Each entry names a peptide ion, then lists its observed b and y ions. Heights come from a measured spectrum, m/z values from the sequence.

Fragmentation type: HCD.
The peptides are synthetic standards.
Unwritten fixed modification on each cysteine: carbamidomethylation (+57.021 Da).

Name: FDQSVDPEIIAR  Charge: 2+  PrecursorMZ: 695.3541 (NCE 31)
> 175.119  19 "y1"
> 246.156  15 "y2"
> 263.103  18 "b2"
> 349.713  7 "y6^2"
> 359.240  13 "y3"
> 391.161  12 "b3"
> 407.227  1 "y7^2"
> 472.324  7 "y4"
> 478.193  6 "b4"
> 564.306  11 "y10^2"
> 577.262  2 "b5"
> 601.367  4 "y5"
> 698.420  100 "y6"
> 813.446  54 "y7"
> 912.515  12 "y8"
> 999.547  35 "y9"
> 1127.605  3 "y10"
> 1242.632  1 "y11"

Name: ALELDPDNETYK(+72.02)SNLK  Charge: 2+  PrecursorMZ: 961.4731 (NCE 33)
> 147.113  9 "y1"
> 185.128  74 "b2"
> 260.197  4 "y2"
> 314.171  47 "b3"
> 374.240  6 "y3"
> 427.255  5 "b4"
> 461.272  27 "y4"
> 542.282  6 "b5"
> 661.388  24 "y5"
> 690.836  17 "y11^2"
> 754.362  4 "b7"
> 824.451  18 "y6"
> 925.499  23 "y7"
> 997.447  2 "b9"
> 1054.542  11 "y8"
> 1168.584  20 "y9"
> 1283.611  16 "y10"
> 1380.664  100 "y11"
> 1495.691  25 "y12"
> 1608.775  7 "y13"
> 1737.818  2 "y14"

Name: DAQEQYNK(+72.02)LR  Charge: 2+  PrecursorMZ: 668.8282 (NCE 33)
> 175.119  42 "y1"
> 187.071  32 "b2"
> 288.203  28 "y2"
> 315.130  23 "b3"
> 444.173  16 "b4"
> 488.319  24 "y3"
> 602.362  54 "y4"
> 765.425  100 "y5"
> 893.484  78 "y6"
> 1022.527  86 "y7"
> 1150.585  14 "y8"